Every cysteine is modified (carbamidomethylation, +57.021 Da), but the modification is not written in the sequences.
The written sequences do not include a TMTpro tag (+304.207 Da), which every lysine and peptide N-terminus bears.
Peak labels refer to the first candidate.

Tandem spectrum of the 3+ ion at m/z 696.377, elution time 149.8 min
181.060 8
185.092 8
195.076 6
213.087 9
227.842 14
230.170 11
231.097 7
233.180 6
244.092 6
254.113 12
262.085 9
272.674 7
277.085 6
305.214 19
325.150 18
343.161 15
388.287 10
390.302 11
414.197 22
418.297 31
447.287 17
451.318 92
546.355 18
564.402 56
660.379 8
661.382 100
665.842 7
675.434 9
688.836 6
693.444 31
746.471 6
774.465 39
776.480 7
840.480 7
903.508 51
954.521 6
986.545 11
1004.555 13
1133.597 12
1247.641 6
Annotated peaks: 451.318 = y1 +K | 564.402 = y2 +L | 693.444 = y3 +E | 840.480 = y4 +M[Oxidation] | 954.521 = y5 +N | 418.297 = b1 +I | 546.355 = b2 +Q | 661.382 = b3 +D | 774.465 = b4 +L | 903.508 = b5 +E | 1004.555 = b6 +T | 1133.597 = b7 +E | 1247.641 = b8 +N | 675.434 = y3-H2O | 776.480 = y4-CH4SO | 986.545 = b6-H2O | 390.302 = a1 | 746.471 = a4 | 213.087 = int ET-H2O | 231.097 = int ET | 244.092 = int QD | 262.085 = int NM[Oxidation] | 277.085 = int M[Oxidation]E | 305.214 = tag ion
Peptide candidates:
#1 IQDLETENM[Oxidation]ELK (0.99)
Mods: oxidation on M9
Molecular formula: C77[13C]14H153N17[15N]4O31S
Share of listed intensity explained: 76%
Backbone bonds with an ion: 11 of 11
Measured neutral mass: 2086.109 Da

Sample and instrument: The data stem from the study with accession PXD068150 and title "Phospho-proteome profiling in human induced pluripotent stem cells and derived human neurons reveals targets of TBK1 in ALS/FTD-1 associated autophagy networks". The material is from Homo sapiens. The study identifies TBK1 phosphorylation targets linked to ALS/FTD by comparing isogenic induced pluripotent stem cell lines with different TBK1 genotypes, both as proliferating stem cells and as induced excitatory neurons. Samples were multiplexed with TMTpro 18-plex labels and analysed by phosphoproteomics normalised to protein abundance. Conditions of this sample: method: TMTpro 18-plex, Orbitrap HCD MS2. The peptides result from digestion with trypsin. Fragmentation used: HCD.